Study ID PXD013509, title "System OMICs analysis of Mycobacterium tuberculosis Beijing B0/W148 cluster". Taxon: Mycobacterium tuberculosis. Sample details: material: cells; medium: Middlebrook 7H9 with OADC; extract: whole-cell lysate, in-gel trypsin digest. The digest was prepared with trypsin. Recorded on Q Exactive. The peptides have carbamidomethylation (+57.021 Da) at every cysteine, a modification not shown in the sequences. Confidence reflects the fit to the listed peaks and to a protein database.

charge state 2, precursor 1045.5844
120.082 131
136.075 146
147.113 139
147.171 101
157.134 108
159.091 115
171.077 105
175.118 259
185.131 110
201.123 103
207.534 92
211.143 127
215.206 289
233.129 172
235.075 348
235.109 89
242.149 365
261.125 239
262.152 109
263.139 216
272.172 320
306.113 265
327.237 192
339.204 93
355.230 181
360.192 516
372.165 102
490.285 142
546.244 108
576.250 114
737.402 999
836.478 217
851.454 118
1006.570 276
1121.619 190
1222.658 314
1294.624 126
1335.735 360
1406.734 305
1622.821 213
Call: LAGLLSEALTDAVVPHQISR
Chance of being right: 99%
PTMs: none
Chemical formula: C92H156N26O29
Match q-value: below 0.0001
Organism: Mycobacterium tuberculosis
Neutral mass: 2089.154 Da
Assigned peaks: 175.118 = y(1), 262.152 = y(2), 737.402 = y(6), 836.478 = y(7), 1006.570 = y(9), 1121.619 = y(10), 1222.658 = y(11), 1335.735 = y(12), 1622.821 = y(15), 185.131 = b(2), 242.149 = b(3), 355.230 = b(4), 157.134 = a(2), 327.237 = a(4), 201.123 = int LS